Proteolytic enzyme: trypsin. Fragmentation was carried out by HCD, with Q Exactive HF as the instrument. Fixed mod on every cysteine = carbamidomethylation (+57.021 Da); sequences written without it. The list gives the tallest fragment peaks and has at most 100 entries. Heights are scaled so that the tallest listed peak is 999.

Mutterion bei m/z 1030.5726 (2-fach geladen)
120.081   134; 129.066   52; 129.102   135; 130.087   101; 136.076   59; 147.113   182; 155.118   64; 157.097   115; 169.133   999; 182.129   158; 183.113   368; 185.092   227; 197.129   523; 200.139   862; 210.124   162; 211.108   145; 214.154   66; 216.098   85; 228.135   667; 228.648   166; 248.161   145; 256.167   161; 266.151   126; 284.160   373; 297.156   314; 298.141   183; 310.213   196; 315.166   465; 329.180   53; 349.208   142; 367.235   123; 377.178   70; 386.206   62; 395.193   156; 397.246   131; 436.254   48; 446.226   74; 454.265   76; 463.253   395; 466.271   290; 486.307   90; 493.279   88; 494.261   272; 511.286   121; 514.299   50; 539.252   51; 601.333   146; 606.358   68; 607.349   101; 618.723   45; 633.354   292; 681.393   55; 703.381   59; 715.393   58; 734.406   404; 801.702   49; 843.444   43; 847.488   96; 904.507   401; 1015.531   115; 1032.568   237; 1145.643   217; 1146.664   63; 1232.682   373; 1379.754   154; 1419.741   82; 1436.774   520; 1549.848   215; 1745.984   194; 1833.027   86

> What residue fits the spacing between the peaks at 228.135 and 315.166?
gap=87.031; residue=serine (S); residue mass=87.032

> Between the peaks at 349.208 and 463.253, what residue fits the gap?
With a residue mass of 114.043, asparagine (N) matches the gap of 114.045.

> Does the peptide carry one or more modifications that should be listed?
No modification to report.

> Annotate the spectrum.
  169.133 int. PV-CO
  200.139 a2
  228.135 b2
  197.129 int. PV
  1436.774 y14
  315.166 b3
  734.406 y7
  904.507 y9
  463.253 y4
  284.160 int. VSP
  1232.682 y12
  297.156 b3-H2O
  633.354 y6
  494.261 b5-NH3
  1032.568 y10
  185.092 int. SP
  1145.643 y11
  1549.848 y15
  310.213 int. PVL
  1745.984 y17
  298.141 b3-NH3
  147.113 y1
  210.124 b2-H2O
  395.193 b4-NH3
  1379.754 y13
  601.333 int. PVLGFS
  248.161 y2
  211.108 b2-NH3
  349.208 y3
  129.102 y1-H2O
  120.081 immonium F
  397.246 int. SPVL
  266.151 int. VSP-H2O
  367.235 int. PVLG
  511.286 b5
  1015.531 y10-NH3
  157.097 int. SP-CO
  607.349 b6-NH3
  130.087 y1-NH3
  847.488 y8
  493.279 b5-H2O
  1833.027 y18
  216.098 int. NT
  1419.741 y14-NH3
  446.226 y4-NH3
  606.358 b6-H2O
  386.206 int. SLQG
  681.393 b7
  329.180 int. SLQ
  514.299 int. PVLGF

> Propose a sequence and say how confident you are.
- QVSPVLGFSLQGLTGINTTK, 99%